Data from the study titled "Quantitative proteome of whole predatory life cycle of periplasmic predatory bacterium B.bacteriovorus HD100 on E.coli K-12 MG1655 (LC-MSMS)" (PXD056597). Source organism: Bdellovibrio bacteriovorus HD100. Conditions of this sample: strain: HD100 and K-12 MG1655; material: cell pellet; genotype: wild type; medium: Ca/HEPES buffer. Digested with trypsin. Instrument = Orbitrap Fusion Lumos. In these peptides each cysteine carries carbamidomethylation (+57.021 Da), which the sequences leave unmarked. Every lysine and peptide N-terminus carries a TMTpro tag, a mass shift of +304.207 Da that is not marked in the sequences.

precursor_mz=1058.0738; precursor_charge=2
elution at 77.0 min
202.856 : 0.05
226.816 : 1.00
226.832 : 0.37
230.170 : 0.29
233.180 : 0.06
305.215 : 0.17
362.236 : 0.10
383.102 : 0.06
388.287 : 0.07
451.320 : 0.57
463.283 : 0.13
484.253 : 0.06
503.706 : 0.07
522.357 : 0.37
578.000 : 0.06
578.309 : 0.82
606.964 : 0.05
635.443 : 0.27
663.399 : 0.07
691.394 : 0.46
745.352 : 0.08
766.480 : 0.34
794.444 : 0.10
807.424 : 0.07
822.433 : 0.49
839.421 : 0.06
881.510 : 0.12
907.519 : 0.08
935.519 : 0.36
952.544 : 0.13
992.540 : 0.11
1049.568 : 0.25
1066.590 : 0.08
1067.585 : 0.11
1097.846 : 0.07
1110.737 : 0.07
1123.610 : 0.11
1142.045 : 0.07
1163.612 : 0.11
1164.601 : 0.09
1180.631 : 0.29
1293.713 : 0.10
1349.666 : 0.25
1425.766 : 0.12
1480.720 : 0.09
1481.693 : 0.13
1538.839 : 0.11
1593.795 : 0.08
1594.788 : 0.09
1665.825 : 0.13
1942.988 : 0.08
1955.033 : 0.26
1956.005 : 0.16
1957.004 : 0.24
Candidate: GTDIMLGGNADMLAK, probability 99%
Modified residues: only the fixed ones; Theoretical neutral mass: 2114.1361 Da; Mass error: -1.4 ppm; Bonds covered: 14 of 14; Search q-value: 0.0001; Protein match: Protein translocase subunit SecA (secA, Q6MR29); Protein positions: 492-506; Species: Bdellovibrio bacteriovorus; Precursor neutral mass: 2114.133 Da; Residues whose order the peaks leave open: none
Ion assignments: tag ion = 305.215; b1 = 362.236; y1 = 451.320; b2 = 463.283; y2 = 522.357; b3 = 578.309; y3 = 635.443; a4 = 663.399; b4 = 691.394; y4 = 766.480; a5 = 794.444; b5 = 822.433; y5 = 881.510; a6 = 907.519; b6 = 935.519; y6 = 952.544; b7 = 992.540; b8 = 1049.568; y7 = 1066.590; y8 = 1123.610; b9 = 1163.612; y9 = 1180.631; y10 = 1293.713; b11 = 1349.666; b12 = 1480.720; b13 = 1593.795; b13 isotope = 1594.788